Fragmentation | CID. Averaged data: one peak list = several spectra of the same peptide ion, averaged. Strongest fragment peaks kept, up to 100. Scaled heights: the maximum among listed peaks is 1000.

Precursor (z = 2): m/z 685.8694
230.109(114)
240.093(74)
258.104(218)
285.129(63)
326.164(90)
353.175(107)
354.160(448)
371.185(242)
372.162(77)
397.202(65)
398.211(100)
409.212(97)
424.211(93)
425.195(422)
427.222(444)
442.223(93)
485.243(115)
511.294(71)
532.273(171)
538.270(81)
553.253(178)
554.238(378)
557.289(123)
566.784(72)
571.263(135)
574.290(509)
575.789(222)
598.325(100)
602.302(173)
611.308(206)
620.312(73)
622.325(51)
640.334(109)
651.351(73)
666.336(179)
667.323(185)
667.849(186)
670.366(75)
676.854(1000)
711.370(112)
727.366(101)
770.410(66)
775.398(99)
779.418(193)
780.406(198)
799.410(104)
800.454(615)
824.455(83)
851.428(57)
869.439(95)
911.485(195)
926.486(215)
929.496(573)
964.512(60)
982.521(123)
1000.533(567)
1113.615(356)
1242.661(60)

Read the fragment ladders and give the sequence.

The precursor has m/z 685.8694 and charge 2+, which gives a neutral mass of 1369.724 Da.

y-ion series, C-terminus onward, starting at 19.018 (water plus a proton):
y ion 427.222: +408.204 = a gap that this step does not resolve
y ion 574.290: +147.068 = F
y ion 800.454: +226.164 = perhaps L/I + L/I
y ion 929.496: +129.042 = E
y ion 1000.533: +71.037 = A
y ion 1113.615: +113.082 = L/I
y ion 1242.661: +129.046 = E
Remainder from the last y ion to MH+: 128.07 = Q

b-ion series, N-terminus onward, starting at 1.007 (a proton):
b2 258.104: +257.097 = a gap consistent with A + W, or E + Q
b3 371.185: +113.081 = L/I
b4 442.223: +71.038 = A
b5 571.263: +129.040 = E

Partial sequence: QELAE{226.164}F{408.204}. Read L as L or I.

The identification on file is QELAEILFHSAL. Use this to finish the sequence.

226.164: IL, 226.168 by calculation
408.204: HSAL, 408.212 by calculation
Whole peptide: calculated 1369.724 Da, measured 1369.724.

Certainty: 0.99
Fragment assignments: 230.109 = a2, 240.093 = b2-H2O, 258.104 = b2, 285.129 = internal FH, 353.175 = b3-H2O, 354.160 = b3-NH3, 371.185 = b3, 372.162 = internal FHS, 398.211 = internal LFH, 409.212 = y4-H2O, 424.211 = b4-H2O, 425.195 = b4-NH3, 427.222 = y4, 442.223 = b4, 485.243 = internal LFHS, 511.294 = internal ILFH, 532.273 = b9-H2O++, 553.253 = b5-H2O, 554.238 = b5-NH3, 571.263 = b5, 574.290 = y5, 575.789 = b10-H2O++, 611.308 = b11-H2O++, 620.312 = b11++, 666.336 = b6-H2O, 667.323 = b6-NH3, 676.854 = parent-H2O++, 779.418 = b7-H2O, 780.406 = b7-NH3, 800.454 = y7, 911.485 = y8-H2O, 926.486 = b8-H2O, 929.496 = y8, 982.521 = y9-H2O, 1000.533 = y9, 1113.615 = y10, 1242.661 = y11